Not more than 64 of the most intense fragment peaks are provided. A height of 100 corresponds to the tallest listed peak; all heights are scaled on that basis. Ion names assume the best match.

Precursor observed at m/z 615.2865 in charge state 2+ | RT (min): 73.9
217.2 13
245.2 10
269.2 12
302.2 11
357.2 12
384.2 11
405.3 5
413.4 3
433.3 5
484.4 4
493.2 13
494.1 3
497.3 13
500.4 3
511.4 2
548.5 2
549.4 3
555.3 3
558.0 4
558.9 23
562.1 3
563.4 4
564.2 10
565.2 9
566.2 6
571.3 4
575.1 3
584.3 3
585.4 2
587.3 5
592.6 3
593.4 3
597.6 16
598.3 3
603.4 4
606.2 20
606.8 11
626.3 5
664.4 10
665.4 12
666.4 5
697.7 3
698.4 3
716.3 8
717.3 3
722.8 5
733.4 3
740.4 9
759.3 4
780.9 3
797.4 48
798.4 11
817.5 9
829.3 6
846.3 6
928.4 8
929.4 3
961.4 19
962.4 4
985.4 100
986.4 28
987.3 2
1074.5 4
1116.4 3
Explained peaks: 269.2 is y2+ +LH | 384.2 is y3+ +D | 497.3 is y4+ +I | 626.3 is y5+ +E | 740.4 is y6+ +N | 797.4 is y7+ +G | 928.4 is y8+ +M | 985.4 is y9+ +G | 493.2 is y9++ | 1116.4 is y10+ +M | 558.9 is y10++ | 245.2 is b2+ +LM | 302.2 is b3+ +G | 433.3 is b4+ +M | 733.4 is b7+ +GNE | 846.3 is b8+ +I | 961.4 is b9+ +D | 1074.5 is b10+ +L | 587.3 is b6-NH3+ | 716.3 is b7-NH3+ | 829.3 is b8-NH3+ | 217.2 is a2+ | 405.3 is a4+ | 606.2 is prec-H2O++ | 717.3 is b7-NH3+ 13C | 798.4 is y7+ 13C | 929.4 is y8+ 13C | 962.4 is b9+ 13C | 986.4 is y9+ 13C
Suggested sequence: LMGMGNEIDLH (confident)
Mods: none | Monoisotopic mass: 1228.5580 Da | Precursor mass error: +0.3 ppm | Matched intensity: 70% | Bonds covered: 10 of 10 | Source protein: Ceruloplasmin (CP, P00450) | Protein positions: 984-994 | Species: Homo sapiens

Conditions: Organism(s): Homo sapiens. Conditions of this sample: method: Orbitrap Fusion Lumos, chymotrypsin digest, CID. The enzyme used for digestion was chymotrypsin. The data were collected using CID fragmentation. Fragment masses are of low resolution, good to about 0.5 m/z.